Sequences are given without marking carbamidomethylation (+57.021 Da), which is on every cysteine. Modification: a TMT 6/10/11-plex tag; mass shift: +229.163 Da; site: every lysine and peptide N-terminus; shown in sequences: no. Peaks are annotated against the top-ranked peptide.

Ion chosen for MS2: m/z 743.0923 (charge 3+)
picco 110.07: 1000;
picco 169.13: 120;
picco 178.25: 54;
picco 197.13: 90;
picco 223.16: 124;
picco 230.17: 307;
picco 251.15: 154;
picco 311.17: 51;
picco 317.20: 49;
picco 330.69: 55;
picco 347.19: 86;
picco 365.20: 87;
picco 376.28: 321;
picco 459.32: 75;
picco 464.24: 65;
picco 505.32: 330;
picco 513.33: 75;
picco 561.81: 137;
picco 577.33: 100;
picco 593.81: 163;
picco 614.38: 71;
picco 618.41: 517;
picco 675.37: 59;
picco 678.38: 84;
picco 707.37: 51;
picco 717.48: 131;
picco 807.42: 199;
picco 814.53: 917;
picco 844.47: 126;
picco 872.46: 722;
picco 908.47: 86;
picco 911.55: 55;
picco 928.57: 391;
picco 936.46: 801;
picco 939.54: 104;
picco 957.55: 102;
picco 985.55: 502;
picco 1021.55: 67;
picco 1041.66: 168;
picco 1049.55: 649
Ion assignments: [(376.28, "y1"), (505.32, "y2"), (618.41, "y3"), (717.48, "y4"), (814.53, "y5"), (928.57, "y6"), (1041.66, "y7"), (317.20, "b1"), (464.24, "b2"), (577.33, "b3"), (678.38, "b4"), (807.42, "b5"), (936.46, "b6"), (1049.55, "b7"), (593.81, "b8^2"), (707.37, "b10^2"), (911.55, "y6-17"), (513.33, "b3-64"), (614.38, "b4-64"), (872.46, "b6-64"), (985.55, "b7-64"), (908.47, "a6"), (1021.55, "a7"), (169.13, "int. PV-28"), (197.13, "int. PV"), (223.16, "int. IH-28"), (251.15, "int. IH"), (311.17, "int. NPV"), (365.20, "int. HLN"), (110.07, "imm(H)"), (230.17, "tag ion")]
Call: SM[Oxidation]ITEEIHLNPVLEK (prob. 99%)
Calculated mass: 2226.2336 Da; Precursor mass error: +9.7 ppm; Explained intensity: 91%; Bond coverage: 14 of 14; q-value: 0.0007; Measured neutral mass: 2226.255 Da; Order not shown by the fragments: none

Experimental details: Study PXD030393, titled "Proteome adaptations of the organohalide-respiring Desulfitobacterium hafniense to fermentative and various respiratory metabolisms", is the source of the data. The sample analysed here came from Desulfitobacterium hafniense DCB-2. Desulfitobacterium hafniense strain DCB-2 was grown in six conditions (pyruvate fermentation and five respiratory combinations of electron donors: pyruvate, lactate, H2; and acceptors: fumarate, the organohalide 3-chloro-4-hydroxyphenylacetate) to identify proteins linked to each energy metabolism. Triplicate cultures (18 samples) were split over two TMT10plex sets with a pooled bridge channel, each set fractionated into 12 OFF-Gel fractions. Conditions of this sample: strain: DCB-2; material: cells; extract: OFF-Gel peptide fraction; fraction: 03. Proteins were cut into peptides with trypsin. Acquisition: HCD on Orbitrap Fusion Lumos.